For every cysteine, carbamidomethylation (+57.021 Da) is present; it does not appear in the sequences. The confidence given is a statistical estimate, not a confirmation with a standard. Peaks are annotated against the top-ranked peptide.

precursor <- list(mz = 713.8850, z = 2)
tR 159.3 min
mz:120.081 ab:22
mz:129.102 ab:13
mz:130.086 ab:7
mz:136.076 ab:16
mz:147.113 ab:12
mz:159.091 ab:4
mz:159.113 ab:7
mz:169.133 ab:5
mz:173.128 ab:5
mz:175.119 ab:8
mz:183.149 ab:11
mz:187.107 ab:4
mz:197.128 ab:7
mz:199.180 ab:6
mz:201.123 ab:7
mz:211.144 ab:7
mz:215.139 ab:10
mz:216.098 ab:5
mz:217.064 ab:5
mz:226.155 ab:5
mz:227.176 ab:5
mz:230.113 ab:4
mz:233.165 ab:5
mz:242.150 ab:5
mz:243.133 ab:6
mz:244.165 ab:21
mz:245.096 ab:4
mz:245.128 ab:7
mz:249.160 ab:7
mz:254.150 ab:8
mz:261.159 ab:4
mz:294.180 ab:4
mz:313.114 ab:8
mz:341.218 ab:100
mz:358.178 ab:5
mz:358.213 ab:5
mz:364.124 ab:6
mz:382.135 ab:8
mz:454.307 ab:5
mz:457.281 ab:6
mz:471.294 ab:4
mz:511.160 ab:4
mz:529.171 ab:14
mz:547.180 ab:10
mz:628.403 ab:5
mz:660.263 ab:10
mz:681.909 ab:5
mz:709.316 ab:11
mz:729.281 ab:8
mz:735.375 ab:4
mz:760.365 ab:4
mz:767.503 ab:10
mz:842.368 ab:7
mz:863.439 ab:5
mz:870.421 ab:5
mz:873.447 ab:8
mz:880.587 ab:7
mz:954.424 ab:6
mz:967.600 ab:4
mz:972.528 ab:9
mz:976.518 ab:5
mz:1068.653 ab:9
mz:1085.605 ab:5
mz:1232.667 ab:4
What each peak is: 147.113 y_1 +K; 244.165 y_2 +P; 341.218 y_3 +P; 767.503 y_7; 880.587 y_8 +I; 313.114 b_4; 547.180 b_6 +SM[+15.9949]; 660.263 b_7 +I; 129.102 y_1-H2O; 130.086 y_1-NH3; 226.155 y_2-H2O; 382.135 b_5-H2O; 529.171 b_6-H2O; 729.281 b_8-H2O; 842.368 b_9-H2O; 173.128 IS-CO internal; 183.149 IP-CO internal; 199.180 LI-CO internal; 201.123 IS internal; 211.144 IP internal; 227.176 LI internal
Possible identities: {"GN[-17.0265]GTSM[+15.9949]ISLIIPPK": 0.70, "another sequence or form": 0.30}
Measured neutral mass: 1425.755 Da

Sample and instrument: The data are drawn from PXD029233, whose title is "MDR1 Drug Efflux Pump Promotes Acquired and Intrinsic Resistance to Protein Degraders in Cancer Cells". The biological source of the sample is Homo sapiens. Sample conditions: strain: SUM159; material: cancer cells; resistance: MZ1-resistant; extract: total proteome. Digested with trypsin. The technique used to fragment the peptides was HCD.